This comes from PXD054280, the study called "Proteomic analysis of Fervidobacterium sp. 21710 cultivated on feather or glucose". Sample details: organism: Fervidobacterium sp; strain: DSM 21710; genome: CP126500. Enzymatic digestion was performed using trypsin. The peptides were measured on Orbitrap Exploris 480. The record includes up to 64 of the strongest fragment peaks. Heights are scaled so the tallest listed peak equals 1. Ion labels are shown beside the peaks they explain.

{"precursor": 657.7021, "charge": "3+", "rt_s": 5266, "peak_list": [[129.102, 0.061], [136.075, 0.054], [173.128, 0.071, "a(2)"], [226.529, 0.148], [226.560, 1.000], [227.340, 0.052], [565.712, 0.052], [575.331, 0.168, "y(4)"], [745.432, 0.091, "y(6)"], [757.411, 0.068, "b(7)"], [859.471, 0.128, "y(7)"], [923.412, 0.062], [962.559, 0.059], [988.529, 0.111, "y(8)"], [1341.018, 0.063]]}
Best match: LSELDKALLENGIWITR [0.90]
Modifications: none | Formula: C89H147N23O27 | Calculated mass: 1970.0837 Da | Explained intensity: 29% | Cleavages seen: 5 of 16 | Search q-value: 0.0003 | Measured neutral mass: 1970.084 Da | Residues the ladder does not order: L1-A7, G12-I13, W14-R17